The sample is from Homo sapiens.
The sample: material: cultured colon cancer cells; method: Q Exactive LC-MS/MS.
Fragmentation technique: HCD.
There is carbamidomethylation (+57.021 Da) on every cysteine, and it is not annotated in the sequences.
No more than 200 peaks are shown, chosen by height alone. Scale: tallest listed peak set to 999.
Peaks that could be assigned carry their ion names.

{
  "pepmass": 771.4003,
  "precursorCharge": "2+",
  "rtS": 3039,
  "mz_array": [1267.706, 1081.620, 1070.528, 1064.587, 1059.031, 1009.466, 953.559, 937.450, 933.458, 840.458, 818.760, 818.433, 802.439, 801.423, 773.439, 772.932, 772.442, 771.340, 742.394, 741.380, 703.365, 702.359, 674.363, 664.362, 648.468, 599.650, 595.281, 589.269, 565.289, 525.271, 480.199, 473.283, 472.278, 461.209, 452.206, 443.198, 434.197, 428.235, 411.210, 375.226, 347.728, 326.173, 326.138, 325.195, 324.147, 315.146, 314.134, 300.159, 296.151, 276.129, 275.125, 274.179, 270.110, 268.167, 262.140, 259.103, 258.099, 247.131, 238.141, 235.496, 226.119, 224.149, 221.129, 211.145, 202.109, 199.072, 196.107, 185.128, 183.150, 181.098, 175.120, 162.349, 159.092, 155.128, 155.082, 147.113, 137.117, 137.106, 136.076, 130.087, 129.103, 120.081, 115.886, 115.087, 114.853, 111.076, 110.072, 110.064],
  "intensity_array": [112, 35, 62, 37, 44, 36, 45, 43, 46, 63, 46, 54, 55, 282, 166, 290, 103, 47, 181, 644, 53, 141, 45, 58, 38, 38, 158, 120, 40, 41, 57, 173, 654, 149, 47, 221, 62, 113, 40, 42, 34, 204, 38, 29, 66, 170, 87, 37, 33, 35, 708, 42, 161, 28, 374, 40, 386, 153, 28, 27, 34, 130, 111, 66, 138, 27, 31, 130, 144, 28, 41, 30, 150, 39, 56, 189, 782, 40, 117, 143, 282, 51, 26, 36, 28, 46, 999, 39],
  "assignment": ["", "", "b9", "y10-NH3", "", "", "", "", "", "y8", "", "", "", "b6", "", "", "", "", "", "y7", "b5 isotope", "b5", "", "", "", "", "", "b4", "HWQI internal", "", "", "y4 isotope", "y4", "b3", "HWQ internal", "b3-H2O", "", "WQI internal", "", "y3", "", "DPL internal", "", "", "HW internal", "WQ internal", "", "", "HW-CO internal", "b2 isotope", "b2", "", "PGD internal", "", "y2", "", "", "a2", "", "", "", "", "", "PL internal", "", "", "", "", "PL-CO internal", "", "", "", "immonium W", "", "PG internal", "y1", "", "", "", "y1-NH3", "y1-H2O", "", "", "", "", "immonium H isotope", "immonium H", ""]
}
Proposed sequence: HHWQIVPGDPLDK (99%)
Calculated mass: 1540.7787 Da
Precursor error: +4.8 ppm
Matched intensity: 60%
Protein match: 116 kDa U5 small nuclear ribonucleoprotein component (EFTUD2, Q15029)
Position in protein: 902-914
Taxon: Homo sapiens
Neutral mass: 1540.786 Da